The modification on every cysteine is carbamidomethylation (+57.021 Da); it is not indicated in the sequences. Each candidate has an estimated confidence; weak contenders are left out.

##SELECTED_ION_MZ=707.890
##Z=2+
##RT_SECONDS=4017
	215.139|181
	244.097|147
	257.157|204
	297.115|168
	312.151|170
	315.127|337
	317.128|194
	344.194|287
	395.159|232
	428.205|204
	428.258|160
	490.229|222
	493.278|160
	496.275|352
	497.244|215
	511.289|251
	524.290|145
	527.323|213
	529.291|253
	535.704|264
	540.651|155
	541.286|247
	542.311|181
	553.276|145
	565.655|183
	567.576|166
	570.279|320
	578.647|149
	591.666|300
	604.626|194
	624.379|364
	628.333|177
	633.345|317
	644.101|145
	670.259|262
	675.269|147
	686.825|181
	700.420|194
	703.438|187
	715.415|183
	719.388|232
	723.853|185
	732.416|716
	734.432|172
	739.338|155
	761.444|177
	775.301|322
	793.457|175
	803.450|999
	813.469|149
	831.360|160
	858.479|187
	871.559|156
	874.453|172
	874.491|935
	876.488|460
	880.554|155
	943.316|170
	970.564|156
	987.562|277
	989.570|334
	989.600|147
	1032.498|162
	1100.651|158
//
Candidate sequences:
- DGAAILAAVSSIAQK - 90%
Mods: none; Formula: C61H107N17O21; Monoisotopic mass: 1413.7827 Da; Matched intensity: 32%; Backbone bonds with an ion: 6 of 14; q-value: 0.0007; Measured neutral mass: 1413.765 Da; Termini: one end was not made by the enzyme; Order not fixed by the main ion series: D1-A4, S10-K15
Peak assignments:
257.16,y2-H2O
297.12,b4-H2O
315.13,b4
428.21,b5
529.29,y5-NH3
541.29,b6
542.31,y11-NH3++
633.35,y6
732.42,y7
803.45,y8
874.49,y9
987.56,y10
1100.65,y11

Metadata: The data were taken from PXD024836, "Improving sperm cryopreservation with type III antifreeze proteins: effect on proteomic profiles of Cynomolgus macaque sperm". The sample: organism: Macaca fascicularis; material: sperm. Digestion: trypsin. The data come from timsTOF Pro.